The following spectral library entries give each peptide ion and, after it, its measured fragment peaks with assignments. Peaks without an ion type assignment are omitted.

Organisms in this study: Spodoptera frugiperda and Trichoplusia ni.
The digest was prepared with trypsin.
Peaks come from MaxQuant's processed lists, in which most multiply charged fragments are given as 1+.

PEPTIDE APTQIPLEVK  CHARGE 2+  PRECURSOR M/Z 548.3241
(129.103) 47 (y1-H2O)
(130.087) 35 (y1-NH3)
(141.103) 190 (a2)
(147.113) 104 (y1)
(169.097) 149 (b2)
(171.113) 50 (PT-CO internal)
(199.108) 71 (PT internal)
(211.144) 32 (IP internal)
(212.103) 61 (TQ-H2O internal)
(230.114) 98 (TQ internal)
(246.182) 175 (y2)
(270.145) 55 (b3)
(309.156) 73 (PTQ-H2O internal)
(327.167) 124 (PTQ internal)
(340.187) 156 (PLE internal)
(343.198) 30 (TQI internal)
(357.214) 44 (y3-H2O)
(375.224) 54 (y3)
(380.193) 38 (b4-H2O)
(398.204) 140 (b4)
(439.256) 94 (PLEV internal)
(440.252) 108 (PTQI internal)
(483.293) 86 (a5)
(488.308) 33 (y4)
(511.289) 125 (b5)
(585.361) 999 (y5)
(698.446) 397 (y6)
(808.494) 54 (y7-H2O)
(809.479) 141 (y7-NH3)
(826.505) 253 (y7)
(850.469) 75 (b8)
(909.541) 84 (y8-H2O)
(927.552) 705 (y8)
(1007.579) 84 (y9-NH3)
(1024.605) 612 (y9)
(1095.647) 201 (prec)
Confidence in the match: high

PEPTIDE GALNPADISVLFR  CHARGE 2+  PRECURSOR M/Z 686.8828
(141.103) 15 (PA-CO internal)
(169.097) 21 (PA internal)
(175.119) 27 (y1)
(200.140) 13 (LN-CO internal)
(212.103) 15 (NP internal)
(228.135) 93 (LN internal)
(242.150) 82 (b3)
(284.125) 47 (PAD internal)
(322.188) 19 (y2)
(397.209) 11 (PADI internal)
(435.272) 29 (y3)
(436.219) 10 (b5-NH3)
(534.340) 28 (y4)
(621.374) 115 (y5)
(734.459) 159 (y6)
(849.485) 170 (y7)
(920.521) 131 (y8)
(1017.574) 999 (y9)
(1114.587) 13 (y10-NH3)
(1131.614) 122 (y10)
Confidence in the match: high

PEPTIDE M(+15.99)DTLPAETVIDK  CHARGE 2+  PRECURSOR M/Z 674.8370
(129.102) 34 (y1-H2O)
(147.113) 78 (y1)
(199.072) 75 (b2-CH4SO)
(229.119) 32 (ID internal)
(245.059) 26 (b2-H2O)
(262.138) 34 (y2)
(263.070) 450 (b2)
(298.139) 34 (PAE internal)
(300.118) 24 (b3-CH4SO)
(346.106) 265 (b3-H2O)
(364.119) 255 (b3)
(375.224) 74 (y3)
(399.185) 42 (PAET internal)
(498.258) 114 (PAETV internal)
(575.341) 29 (y5)
(704.378) 25 (y6)
(775.418) 24 (y7)
(854.467) 27 (y8-H2O)
(872.475) 999 (y8)
(985.553) 88 (y9)
(1086.609) 69 (y10)
Confidence in the match: high